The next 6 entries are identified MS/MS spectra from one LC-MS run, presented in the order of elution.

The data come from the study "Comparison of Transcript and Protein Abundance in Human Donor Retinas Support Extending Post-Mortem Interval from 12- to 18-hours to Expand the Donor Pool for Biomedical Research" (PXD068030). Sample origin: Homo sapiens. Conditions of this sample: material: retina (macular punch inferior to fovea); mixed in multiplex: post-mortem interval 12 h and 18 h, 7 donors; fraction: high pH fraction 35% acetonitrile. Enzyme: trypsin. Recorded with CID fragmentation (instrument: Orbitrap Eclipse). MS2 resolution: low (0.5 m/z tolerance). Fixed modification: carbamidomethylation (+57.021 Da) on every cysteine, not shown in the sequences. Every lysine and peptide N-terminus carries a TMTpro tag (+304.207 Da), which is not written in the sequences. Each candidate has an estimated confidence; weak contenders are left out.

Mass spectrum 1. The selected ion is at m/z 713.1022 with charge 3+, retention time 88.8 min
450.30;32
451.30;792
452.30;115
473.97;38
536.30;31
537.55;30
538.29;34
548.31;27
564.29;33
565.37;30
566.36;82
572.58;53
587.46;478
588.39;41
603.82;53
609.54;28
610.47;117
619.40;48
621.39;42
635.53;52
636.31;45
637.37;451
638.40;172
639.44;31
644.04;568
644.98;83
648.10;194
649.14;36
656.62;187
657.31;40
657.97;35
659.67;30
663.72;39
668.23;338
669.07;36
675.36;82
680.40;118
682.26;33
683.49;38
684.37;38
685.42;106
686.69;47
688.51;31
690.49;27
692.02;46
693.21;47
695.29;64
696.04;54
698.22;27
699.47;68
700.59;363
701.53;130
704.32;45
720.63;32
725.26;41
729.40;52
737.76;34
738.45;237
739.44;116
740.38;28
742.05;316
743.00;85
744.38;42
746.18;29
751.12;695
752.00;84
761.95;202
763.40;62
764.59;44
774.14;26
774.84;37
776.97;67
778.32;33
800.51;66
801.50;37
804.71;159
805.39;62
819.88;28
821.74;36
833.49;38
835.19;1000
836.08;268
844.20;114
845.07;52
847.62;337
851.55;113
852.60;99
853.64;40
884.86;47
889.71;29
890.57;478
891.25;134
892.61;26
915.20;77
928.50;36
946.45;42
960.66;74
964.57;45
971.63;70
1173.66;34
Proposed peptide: AVSISPTNVILTWK 90%
Assigned peaks: 451.30: y1; 452.30: y1 13C; 587.46: b9++; 637.37: y2; 638.40: y2 13C; 644.04: b10++; 675.36: b4; 700.59: b11++; 738.45: y3; 739.44: y3 13C; 742.05: b12-H2O++; 751.12: b12++; 835.19: b13-H2O++; 844.20: b13++; 851.55: y4; 960.66: b7; 964.57: y5; 1173.66: b9

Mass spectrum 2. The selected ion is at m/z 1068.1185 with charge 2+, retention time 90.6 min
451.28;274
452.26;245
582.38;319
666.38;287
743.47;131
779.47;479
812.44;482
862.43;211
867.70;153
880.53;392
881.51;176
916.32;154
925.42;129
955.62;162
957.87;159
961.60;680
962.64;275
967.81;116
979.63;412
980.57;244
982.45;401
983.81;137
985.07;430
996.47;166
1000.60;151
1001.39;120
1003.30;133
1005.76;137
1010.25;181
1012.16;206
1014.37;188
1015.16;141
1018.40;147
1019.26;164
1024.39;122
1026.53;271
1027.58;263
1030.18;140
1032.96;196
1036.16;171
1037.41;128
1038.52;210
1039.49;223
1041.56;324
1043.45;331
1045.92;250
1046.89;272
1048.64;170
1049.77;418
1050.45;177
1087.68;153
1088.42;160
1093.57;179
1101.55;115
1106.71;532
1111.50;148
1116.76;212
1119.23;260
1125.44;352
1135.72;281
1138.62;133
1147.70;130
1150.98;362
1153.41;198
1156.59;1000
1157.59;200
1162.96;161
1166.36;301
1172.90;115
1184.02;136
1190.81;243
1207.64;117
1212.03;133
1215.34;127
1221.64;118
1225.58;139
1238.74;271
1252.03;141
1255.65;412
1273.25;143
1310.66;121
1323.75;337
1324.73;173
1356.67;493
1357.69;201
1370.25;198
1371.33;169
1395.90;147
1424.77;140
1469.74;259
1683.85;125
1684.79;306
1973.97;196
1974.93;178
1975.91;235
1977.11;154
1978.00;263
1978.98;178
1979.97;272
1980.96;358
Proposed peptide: FTLLTVSSGITEMK 99%
Assigned peaks: 451.28: y1; 452.26: b1; 582.38: y2; 666.38: b3; 779.47: b4; 812.44: y4; 862.43: b5-H2O; 880.53: b5; 881.51: b5 13C; 925.42: y5; 961.60: b6-H2O; 962.64: b6-H2O 13C; 979.63: b6; 980.57: b6 13C; 982.45: y6; 1048.64: b7-H2O; 1135.72: b8-H2O; 1138.62: y8-H2O; 1156.59: y8; 1157.59: y8 13C; 1255.65: y9; 1323.75: b10; 1324.73: b10 13C; 1356.67: y10; 1357.69: y10 13C; 1424.77: b11; 1469.74: y11; 1683.85: y13; 1684.79: b13

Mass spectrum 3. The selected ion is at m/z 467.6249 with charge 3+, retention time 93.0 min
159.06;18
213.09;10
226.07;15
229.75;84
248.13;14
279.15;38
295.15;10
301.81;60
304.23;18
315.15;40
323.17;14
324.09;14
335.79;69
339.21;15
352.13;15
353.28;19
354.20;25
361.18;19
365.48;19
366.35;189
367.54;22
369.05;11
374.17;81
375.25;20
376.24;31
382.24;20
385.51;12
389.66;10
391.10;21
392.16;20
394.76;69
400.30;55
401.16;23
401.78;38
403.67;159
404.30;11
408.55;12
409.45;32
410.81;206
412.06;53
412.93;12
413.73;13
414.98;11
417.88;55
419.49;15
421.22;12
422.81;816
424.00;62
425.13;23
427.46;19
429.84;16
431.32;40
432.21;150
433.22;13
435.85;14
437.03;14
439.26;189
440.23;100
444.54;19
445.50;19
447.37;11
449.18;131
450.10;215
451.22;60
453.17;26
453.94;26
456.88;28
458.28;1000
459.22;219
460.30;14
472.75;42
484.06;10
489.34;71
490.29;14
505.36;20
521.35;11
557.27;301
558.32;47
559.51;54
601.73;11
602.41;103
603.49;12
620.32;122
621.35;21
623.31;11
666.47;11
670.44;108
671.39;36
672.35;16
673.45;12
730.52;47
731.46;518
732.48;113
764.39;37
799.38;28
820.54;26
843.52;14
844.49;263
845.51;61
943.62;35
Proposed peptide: ALLELVPWR 99%
Assigned peaks: 229.75: y3++; 279.15: y4++; 335.79: y5++; 366.35: b4++; 376.24: b1; 400.30: y6++; 422.81: b5++; 456.88: y7++; 458.28: y3; 459.22: y3 13C; 489.34: b2; 490.29: b2 13C; 557.27: y4; 558.32: y4 13C; 602.41: b3; 603.49: b3 13C; 670.44: y5; 671.39: y5 13C; 731.46: b4; 732.48: b4 13C; 799.38: y6; 844.49: b5; 845.51: b5 13C; 943.62: b6

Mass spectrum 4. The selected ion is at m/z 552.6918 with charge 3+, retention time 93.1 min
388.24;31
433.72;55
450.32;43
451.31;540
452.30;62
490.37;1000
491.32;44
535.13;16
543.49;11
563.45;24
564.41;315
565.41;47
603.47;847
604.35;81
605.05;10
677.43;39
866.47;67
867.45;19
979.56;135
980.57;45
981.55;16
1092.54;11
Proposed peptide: LGVYELLLK 99%
Assigned peaks: 433.72: b5++; 451.31: y1; 452.30: y1 13C; 490.37: b6++; 564.41: y2; 565.41: y2 13C; 603.47: b8++; 677.43: y3; 866.47: b5; 867.45: b5 13C; 979.56: b6; 980.57: b6 13C; 1092.54: b7

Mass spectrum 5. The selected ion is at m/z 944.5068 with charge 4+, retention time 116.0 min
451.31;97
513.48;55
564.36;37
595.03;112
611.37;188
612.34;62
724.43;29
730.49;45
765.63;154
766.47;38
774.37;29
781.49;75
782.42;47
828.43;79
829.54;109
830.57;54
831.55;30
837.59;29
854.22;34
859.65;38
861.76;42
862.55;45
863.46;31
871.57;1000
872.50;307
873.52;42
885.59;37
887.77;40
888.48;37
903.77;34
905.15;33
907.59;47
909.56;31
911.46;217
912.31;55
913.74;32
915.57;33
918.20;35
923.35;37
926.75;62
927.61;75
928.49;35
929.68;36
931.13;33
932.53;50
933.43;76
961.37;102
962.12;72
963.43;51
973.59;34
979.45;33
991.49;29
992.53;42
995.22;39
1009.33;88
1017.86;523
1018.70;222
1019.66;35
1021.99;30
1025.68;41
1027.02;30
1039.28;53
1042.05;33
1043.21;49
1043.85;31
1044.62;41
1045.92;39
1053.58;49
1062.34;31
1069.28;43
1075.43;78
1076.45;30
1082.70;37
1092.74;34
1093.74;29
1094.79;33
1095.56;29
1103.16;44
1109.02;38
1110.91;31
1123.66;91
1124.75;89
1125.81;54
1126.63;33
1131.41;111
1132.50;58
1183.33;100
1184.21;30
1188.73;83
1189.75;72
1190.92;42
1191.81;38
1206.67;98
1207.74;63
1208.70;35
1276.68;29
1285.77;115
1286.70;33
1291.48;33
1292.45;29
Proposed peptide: AQILVLTYPLIGNYGIPPDEMDEFGLCK 99%
Assigned peaks: 451.31: y1; 611.37: y2; 612.34: y2 13C; 724.43: y3; 730.49: b4; 781.49: y4; 782.42: y4 13C; 829.54: b5; 830.57: b5 13C; 871.57: y12++; 911.46: y5-NH3; 912.31: y5-NH3 13C; 961.37: b15++; 1017.86: b16++; 1025.68: b7-H2O; 1123.66: y17++; 1188.73: b8-H2O; 1206.67: b8; 1207.74: b8 13C

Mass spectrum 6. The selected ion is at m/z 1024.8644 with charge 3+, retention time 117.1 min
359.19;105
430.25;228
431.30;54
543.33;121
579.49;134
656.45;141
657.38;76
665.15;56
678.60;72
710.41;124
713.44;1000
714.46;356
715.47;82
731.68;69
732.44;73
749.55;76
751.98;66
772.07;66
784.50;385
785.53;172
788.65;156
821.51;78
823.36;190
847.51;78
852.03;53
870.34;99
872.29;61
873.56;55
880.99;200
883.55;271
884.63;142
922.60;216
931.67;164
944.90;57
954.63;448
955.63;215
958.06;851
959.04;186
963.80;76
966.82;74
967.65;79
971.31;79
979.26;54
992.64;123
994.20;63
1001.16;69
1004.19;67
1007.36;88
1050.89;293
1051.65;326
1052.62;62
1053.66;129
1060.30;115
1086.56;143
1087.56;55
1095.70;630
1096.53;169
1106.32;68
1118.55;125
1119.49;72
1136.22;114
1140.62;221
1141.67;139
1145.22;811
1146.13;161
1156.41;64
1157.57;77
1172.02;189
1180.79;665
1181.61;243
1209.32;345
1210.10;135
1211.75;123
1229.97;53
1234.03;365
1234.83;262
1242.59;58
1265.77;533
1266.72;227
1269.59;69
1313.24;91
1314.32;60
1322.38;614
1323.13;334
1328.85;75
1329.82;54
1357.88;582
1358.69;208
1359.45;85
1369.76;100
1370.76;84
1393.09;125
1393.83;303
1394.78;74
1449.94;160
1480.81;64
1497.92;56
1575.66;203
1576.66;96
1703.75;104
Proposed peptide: NQYCTFNDDIQGTASVAVAGLLAALR 99%
Assigned peaks: 359.19: y3; 430.25: y4; 431.30: y4 13C; 543.33: y5; 656.45: y6; 657.38: y6 13C; 710.41: b3; 713.44: y7; 714.46: y7 13C; 749.55: y16++; 784.50: y8; 785.53: y8 13C; 870.34: b4; 880.99: b12++; 883.55: y9; 884.63: y9 13C; 922.60: b13-H2O++; 931.67: b13++; 954.63: y10; 955.63: y10 13C; 958.06: b14-H2O++; 966.82: b14++; 971.31: b5; 1051.65: y21++; 1053.66: y11; 1060.30: b16++; 1086.56: b17-H2O++; 1095.70: b17++; 1118.55: b6; 1119.49: b6 13C; 1136.22: b18-H2O++; 1140.62: y12; 1141.67: y12 13C; 1145.22: b18++; 1180.79: b19++; 1209.32: b20++; 1211.75: y13; 1265.77: b21++; 1313.24: b22-H2O++; 1322.38: b22++; 1357.88: b23++; 1369.76: y15; 1370.76: y15 13C; 1393.09: b24++; 1449.94: b25++; 1480.81: y16-NH3; 1497.92: y16; 1575.66: b10; 1576.66: b10 13C; 1703.75: b11